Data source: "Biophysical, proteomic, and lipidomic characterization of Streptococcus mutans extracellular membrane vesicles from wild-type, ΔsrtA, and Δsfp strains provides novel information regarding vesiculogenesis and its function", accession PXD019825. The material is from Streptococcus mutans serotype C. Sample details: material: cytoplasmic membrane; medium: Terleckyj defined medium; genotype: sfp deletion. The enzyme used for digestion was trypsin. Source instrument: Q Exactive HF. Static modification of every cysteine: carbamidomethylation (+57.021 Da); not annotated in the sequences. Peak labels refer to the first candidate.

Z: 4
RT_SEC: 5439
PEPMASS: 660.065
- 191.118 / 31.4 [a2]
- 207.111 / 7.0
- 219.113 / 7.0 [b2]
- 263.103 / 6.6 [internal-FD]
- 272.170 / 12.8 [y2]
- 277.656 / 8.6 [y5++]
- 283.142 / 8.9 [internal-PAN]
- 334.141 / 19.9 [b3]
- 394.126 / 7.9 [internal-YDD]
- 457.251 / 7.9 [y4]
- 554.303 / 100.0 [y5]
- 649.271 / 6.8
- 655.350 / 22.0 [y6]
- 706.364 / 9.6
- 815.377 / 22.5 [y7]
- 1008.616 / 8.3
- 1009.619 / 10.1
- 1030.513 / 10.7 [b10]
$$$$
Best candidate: AFDAAVDRLASLAYDDQCTPANPR, 0.90
Elemental formula: C112H173N33O39S; Monoisotopic mass: 2636.2289 Da; Share of listed intensity explained: 86%; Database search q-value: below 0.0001; Organism: Streptococcus mutans; Measured neutral mass: 2636.231 Da; Order taken from the database: A1-F2, A4-A10, S11-Q17, A21-N22, P23-R24